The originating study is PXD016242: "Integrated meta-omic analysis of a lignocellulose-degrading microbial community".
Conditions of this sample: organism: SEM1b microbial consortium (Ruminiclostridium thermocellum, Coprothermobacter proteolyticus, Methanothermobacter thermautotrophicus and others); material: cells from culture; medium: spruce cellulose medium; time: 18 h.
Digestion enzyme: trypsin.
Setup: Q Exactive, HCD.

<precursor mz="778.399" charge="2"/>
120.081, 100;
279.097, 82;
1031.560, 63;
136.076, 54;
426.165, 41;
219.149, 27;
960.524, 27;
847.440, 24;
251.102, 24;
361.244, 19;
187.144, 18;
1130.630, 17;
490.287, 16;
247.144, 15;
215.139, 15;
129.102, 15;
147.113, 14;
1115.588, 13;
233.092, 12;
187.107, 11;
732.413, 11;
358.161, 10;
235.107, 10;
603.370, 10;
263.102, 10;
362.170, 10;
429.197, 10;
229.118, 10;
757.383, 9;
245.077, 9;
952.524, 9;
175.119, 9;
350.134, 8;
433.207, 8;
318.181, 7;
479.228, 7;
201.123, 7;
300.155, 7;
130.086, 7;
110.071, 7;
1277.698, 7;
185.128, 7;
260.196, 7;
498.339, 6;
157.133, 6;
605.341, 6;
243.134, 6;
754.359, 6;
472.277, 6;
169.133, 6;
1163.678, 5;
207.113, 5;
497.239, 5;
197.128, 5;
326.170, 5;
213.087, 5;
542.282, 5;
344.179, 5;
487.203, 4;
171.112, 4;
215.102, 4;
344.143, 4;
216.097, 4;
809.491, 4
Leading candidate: YDFVALDEIETLK (confidence 99%)
Calculated mass: 1554.7817 Da
Cleavages seen: 11 of 12
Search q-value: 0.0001
Source protein: BREX system Lon protease-like BrxL N-terminal domain-containing protein (COPRO5265_1559, B5Y6D7)
Protein's organism: Coprothermobacter proteolyticus
Ion assignments:
- F immonium, 120.081
- b2, 279.097
- y9, 1031.560
- Y immonium, 136.076
- b3, 426.165
- int FV-CO, 219.149
- y8, 960.524
- y7, 847.440
- a2, 251.102
- y3, 361.244
- int TL-CO, 187.144
- y10, 1130.630
- y4, 490.287
- int FV, 247.144
- int TL, 215.139
- y1-H2O, 129.102
- y1, 147.113
- y6, 732.413
- int LDE, 358.161
- int DF-CO, 235.107
- y5, 603.370
- int DF, 263.102
- int DFV, 362.170
- int ALDE, 429.197
- int LD, 229.118
- int DE, 245.077
- int DFVA, 433.207
- int FVA, 318.181
- int LD-CO, 201.123
- int ALD, 300.155
- y1-NH3, 130.086
- y11, 1277.698
- int AL, 185.128
- y2, 260.196
- int AL-CO, 157.133
- int EI, 243.134
- y4-H2O, 472.277
- int TL-H2O, 197.128
- int IET-H2O, 326.170
- int IET, 344.179
- int DEIE, 487.203
- int VA, 171.112